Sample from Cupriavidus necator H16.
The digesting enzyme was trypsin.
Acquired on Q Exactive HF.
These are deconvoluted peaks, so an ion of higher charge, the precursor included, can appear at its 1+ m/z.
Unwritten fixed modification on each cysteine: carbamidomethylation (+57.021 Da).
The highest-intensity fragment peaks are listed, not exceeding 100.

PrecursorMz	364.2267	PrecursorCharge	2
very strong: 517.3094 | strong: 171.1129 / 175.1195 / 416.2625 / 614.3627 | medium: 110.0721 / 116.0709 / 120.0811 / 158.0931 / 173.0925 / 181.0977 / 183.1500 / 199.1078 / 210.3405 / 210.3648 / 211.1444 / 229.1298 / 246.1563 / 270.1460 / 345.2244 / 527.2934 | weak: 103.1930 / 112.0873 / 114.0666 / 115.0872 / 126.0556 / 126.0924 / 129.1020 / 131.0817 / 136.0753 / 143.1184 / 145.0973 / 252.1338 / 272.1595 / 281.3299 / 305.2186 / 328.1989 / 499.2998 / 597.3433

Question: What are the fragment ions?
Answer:
112.09,imm(R-NH3)
143.12,internal AV-CO
145.10,internal TA-CO
158.09,y(1)-NH3
171.11,internal AV
173.09,internal TA
175.12,y(1)
181.10,internal PT-H2O
183.15,a(2)
199.11,internal PT
211.14,b(2)
229.13,y(2)-NH3
246.16,y(2)
252.13,internal PTA-H2O
270.15,internal PTA
272.16,internal TAV
328.20,y(3)-NH3
345.22,y(3)
416.26,y(4)
499.30,y(5)-H2O
517.31,y(5)
614.36,y(6)

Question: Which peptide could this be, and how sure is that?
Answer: IPTAVAR (almost certain)

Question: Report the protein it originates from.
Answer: AbrB/MazE/SpoVT family DNA-binding domain-containing protein (pemI, Q7WWW2), residues 20 to 26.

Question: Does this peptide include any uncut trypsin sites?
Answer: The peptide contains none.

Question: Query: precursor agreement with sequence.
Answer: From the calculated m/z, 364.2267, an error of 0.0 ppm follows.